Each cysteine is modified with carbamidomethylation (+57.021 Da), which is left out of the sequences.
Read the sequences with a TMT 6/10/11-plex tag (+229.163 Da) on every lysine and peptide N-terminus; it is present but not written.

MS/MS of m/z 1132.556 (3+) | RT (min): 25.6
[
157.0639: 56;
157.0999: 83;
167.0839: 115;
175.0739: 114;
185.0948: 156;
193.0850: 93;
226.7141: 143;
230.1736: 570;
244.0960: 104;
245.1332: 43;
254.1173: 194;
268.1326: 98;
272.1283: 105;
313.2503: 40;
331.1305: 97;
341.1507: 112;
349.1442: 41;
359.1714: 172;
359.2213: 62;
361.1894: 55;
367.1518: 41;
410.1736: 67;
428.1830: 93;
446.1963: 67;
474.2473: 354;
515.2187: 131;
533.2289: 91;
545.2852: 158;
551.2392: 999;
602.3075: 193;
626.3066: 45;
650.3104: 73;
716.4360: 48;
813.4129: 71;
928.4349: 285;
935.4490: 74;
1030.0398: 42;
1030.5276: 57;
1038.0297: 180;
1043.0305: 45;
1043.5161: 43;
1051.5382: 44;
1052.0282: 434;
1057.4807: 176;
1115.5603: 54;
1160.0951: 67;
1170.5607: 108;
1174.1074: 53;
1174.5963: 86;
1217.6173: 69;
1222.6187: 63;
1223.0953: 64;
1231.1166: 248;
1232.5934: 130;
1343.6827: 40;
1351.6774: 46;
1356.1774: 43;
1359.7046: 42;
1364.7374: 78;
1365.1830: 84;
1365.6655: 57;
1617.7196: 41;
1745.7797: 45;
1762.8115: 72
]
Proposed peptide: EDAGPNDELSCAEQKPFNPSTVPSSSSS
Confidence: 99%
PTMs: only the fixed ones; Molecular formula: C136[13C]8H225N35[15N]2O55S; Explained intensity: 71%; Precursor neutral mass: 3394.646 Da
Peak labels: y2 at 193.0850, y4 at 367.1518, y6 at 551.2392, y7 at 650.3104, y10 at 935.4490, b1 at 359.2213, b2 at 474.2473, b3 at 545.2852, b4 at 602.3075, b6 at 813.4129, b7 at 928.4349, b8 at 1057.4807, b9 at 1170.5607, b13 at 1617.7196, b14 at 1745.7797, b15 2+ at 1052.0282, b18 2+ at 1231.1166, y2-H2O at 175.0739, y4-H2O at 349.1442, y6-H2O at 533.2289, b15-NH3 2+ at 1043.5161, internal PS-CO at 157.0999, internal PS-H2O at 167.0839, internal PS at 185.0948, internal DAG at 244.0960, internal PF at 245.1332, internal PSS-H2O at 254.1173, internal PSS at 272.1283, internal DAGP at 341.1507, internal PFN at 359.1714, internal PSSSS at 446.1963, internal KPFN at 716.4360, tag ion at 230.1736

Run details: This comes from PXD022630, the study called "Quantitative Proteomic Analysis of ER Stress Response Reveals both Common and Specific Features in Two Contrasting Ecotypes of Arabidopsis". This one is from Arabidopsis thaliana. Experimental condition: material: whole seedlings. Peptides were generated by digestion with trypsin. Instrument: Q Exactive; fragmentation: HCD.